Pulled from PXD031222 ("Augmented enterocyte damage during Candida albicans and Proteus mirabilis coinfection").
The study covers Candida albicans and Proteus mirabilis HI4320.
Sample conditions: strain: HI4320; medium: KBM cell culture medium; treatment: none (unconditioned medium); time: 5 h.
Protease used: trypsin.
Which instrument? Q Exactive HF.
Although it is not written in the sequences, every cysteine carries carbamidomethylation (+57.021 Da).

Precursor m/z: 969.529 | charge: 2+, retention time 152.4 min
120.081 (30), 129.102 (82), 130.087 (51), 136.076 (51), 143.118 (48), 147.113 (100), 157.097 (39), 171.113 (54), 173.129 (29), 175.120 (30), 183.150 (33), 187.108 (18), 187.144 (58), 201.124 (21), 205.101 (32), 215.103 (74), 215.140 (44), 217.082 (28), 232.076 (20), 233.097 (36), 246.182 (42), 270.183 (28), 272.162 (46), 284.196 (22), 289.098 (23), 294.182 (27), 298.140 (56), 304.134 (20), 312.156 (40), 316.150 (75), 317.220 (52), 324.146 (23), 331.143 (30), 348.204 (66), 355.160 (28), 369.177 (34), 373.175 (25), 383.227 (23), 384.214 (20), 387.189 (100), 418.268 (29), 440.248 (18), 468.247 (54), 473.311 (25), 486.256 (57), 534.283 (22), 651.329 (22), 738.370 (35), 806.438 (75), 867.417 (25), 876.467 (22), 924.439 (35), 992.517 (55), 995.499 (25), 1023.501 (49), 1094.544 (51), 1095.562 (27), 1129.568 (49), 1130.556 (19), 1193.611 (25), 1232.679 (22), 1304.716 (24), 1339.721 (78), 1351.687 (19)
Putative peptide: VDTIGIPIHWGFEGVAVK (confidence 98%)
Modified residues: none; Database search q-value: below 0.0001; From protein: Formate dehydrogenase-O, major subunit (fdoG, B4F0S4); Residues: 966-983; Organism: Proteus mirabilis; Measured neutral mass: 1937.043 Da
Peak identities: [(120.081, "immonium F"), (129.102, "y1-18"), (130.087, "y1-17"), (147.113, "y1"), (187.108, "a2"), (215.103, "b2"), (246.182, "y2"), (270.183, "int(VAV)"), (272.162, "int(TIG)"), (284.196, "int(IGI)"), (298.140, "b3-18"), (316.150, "b3"), (317.220, "y3"), (348.204, "int(PIH)"), (387.189, "int(DTIG)"), (468.247, "b5-18"), (473.311, "y5"), (486.256, "b5"), (534.283, "int(PIHW)"), (738.370, "int(PIHWGF)"), (806.438, "y8"), (992.517, "y9"), (1129.568, "y10"), (1339.721, "y12")]